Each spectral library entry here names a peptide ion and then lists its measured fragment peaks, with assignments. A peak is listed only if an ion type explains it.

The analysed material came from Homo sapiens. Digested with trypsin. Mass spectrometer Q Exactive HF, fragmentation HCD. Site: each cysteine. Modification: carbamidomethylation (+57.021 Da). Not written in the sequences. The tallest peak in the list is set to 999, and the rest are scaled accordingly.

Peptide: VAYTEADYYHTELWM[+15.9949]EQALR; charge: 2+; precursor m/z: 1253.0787
175.12 204 y1
487.30 99 y4
750.33 162 b7
763.38 102 y6
913.39 112 b8
949.46 136 y7
1062.55 131 y8
1127.59 135 y9-CH4SO
1191.59 158 y9
1203.56 88 y19^2
1213.51 147 b10
1221.08 999 p-CH4SO^2
1228.63 290 y10-CH4SO
1244.08 248 p-H2O^2
1292.63 280 y10
1314.57 118 b11
1365.69 353 y11-CH4SO
1429.69 355 y11
1443.62 135 b12
1528.76 248 y12-CH4SO
1556.71 143 b13
1592.77 219 y12
1691.82 127 y13-CH4SO
1742.80 118 b14
1755.83 132 y13
1806.86 108 y14-CH4SO
1870.84 126 y14
1877.90 128 y15-CH4SO
1941.89 94 y15
Probability correct: 0.99

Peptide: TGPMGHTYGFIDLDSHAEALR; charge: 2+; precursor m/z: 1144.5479
175.12 346 y1
359.24 183 y3
553.25 258 a6
559.32 152 y5
563.24 336 b6-H2O
581.25 460 b6
664.29 277 b7-H2O
682.30 369 b7
783.41 999 y7
827.35 251 b8-H2O
845.36 289 b8
898.44 228 y8
902.38 189 b9
913.94 129 y16-H2O^2
922.95 288 y16^2
951.46 244 y17^2
1011.52 687 y9
1049.45 251 b10
1056.50 156 y19-H2O^2
1126.54 766 y10
1135.55 994 p-H2O^2
1162.54 193 b11
1239.64 424 y11
1277.57 278 b12
1386.70 287 y12
1443.73 975 y13
1505.67 252 b14
1606.79 856 y14
1707.84 904 y15
1844.89 133 y16
1901.92 134 y17
Probability correct: 0.99

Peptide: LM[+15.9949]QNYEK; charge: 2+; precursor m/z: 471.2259
84.05 118 Imm-E-H2O
84.08 410 Imm-K-NH3
86.10 999 Imm-L/I
102.06 96 Imm-E
129.10 725 y1-H2O
130.09 195 y1-NH3
136.08 100 Imm-Y
147.11 315 y1
197.13 149 b2-CH4SO
261.13 104 b2
439.22 210 y3
663.31 82 y5-H2O
664.30 197 y5-NH3
681.32 193 y5
764.36 114 y6-CH4SO
828.35 114 y6
Probability correct: 0.98